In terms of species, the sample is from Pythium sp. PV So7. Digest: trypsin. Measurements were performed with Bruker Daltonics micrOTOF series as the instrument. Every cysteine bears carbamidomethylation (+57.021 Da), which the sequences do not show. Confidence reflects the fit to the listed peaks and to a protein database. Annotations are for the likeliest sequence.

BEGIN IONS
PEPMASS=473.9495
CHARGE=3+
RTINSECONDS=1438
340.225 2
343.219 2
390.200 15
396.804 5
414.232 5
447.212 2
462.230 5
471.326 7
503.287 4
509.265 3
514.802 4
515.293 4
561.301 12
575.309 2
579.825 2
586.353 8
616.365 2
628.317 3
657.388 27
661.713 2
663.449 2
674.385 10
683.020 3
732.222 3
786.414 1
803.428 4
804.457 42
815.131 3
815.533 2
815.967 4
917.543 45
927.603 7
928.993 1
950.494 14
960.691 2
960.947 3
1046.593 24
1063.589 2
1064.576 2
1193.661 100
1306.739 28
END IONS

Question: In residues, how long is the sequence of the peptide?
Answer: The peptide is 12 residues long.

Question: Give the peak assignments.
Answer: int. IFE (390.20) | int. ADKV (414.23) | int. FADK (462.23) | y4 (471.33) | b4 (503.29) | y9-H2O++ (514.80) | y9-NH3++ (515.29) | b10-H2O++ (579.83) | y5 (586.35) | b5 (616.37) | y6 (657.39) | y7 (804.46) | y8 (917.54) | y9 (1046.59) | y10 (1193.66) | y11 (1306.74)

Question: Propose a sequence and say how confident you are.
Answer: IIFELFADKVPK
Estimated confidence: 99%

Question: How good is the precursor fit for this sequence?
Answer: With a calculated m/z of 473.9464, the error comes to +6.6 ppm.

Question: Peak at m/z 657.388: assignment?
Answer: At m/z 657.388 the ion is y6, which denotes the last 6 residues (ADKVPK), charge 1+.